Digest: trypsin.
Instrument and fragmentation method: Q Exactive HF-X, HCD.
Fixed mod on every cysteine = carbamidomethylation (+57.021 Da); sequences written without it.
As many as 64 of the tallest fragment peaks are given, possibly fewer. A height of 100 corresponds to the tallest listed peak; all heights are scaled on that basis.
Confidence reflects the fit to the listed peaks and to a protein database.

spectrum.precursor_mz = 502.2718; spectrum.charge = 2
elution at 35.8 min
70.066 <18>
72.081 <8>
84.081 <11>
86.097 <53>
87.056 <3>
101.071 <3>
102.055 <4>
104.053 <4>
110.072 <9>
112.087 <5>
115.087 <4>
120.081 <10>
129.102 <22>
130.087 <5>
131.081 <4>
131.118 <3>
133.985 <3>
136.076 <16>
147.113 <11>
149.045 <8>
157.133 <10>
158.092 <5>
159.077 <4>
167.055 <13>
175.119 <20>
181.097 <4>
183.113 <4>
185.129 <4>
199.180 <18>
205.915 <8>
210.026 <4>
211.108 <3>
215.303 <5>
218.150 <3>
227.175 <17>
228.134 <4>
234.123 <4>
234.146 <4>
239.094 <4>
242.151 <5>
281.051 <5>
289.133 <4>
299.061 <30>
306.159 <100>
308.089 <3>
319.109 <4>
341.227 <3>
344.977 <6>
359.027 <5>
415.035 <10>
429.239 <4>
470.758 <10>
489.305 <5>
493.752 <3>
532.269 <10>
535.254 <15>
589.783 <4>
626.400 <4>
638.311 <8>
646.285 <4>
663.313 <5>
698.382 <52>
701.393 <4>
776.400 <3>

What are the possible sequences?
1. ALRLEDMR (0.90)

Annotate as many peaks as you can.
ion	m/z
immonium L/I	86.097
immonium E	102.055
immonium M	104.053
immonium R-17	112.087
a2	157.133
y1-17	158.092
y1	175.119
b2	185.129
y2-17	289.133
y2	306.159
b3	341.227
y5-17	646.285
y5	663.313
b6	698.382

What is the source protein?
Ribulose bisphosphate carboxylase large chain (rbcL, P24313), residues 136 to 143.

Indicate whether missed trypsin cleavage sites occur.
1 skipped, after R3.